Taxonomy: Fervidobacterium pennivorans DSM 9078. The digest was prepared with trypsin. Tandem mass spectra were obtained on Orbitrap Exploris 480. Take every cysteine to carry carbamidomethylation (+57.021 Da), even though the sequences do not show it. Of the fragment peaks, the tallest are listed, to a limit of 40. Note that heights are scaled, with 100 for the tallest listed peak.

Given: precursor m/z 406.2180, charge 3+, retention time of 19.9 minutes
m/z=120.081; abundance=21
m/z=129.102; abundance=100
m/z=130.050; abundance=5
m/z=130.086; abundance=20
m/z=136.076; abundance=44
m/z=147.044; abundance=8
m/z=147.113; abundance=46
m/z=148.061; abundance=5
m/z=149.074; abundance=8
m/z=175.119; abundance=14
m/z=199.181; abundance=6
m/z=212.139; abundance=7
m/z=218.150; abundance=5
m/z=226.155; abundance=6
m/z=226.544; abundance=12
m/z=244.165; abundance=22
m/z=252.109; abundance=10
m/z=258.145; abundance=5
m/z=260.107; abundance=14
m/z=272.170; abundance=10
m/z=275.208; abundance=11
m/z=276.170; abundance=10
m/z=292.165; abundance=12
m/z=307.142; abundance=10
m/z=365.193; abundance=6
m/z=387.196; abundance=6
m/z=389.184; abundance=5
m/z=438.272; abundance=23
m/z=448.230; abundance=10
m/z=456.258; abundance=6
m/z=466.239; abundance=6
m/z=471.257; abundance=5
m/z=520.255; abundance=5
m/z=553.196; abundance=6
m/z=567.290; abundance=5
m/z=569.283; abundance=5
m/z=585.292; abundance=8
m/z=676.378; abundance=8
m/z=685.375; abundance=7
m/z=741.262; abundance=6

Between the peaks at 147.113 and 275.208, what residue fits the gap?
The residue mass of lysine (K) is 128.095, which matches the gap of 128.095.

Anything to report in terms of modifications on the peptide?
Yes, the following: oxidation on M1.

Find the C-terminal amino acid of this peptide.
Lysine (K)

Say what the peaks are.
y1: 147.113
y2: 275.208
y3: 438.272
y7^2+: 471.257
y1-H2O: 129.102
y1-NH3: 130.086
b2-CH4SO: 212.139
imm(F): 120.081
imm(Y): 136.076

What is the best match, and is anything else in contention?
M[Oxidation]KFENIYKK
Estimated confidence: 99%
Also possible: n/a

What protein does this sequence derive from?
Na+/melibiose symporter-like transporter (Ferpe_0582, H9UB20), residues 207 to 215.

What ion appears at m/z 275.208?
Peak at m/z 275.208, assigned y2: the last 2 residues (KK), charge 1+.

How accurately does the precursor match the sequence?
With a calculated m/z of 406.2180, the error comes to 0.0 ppm.

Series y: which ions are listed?
y1, y2, y3 and y7.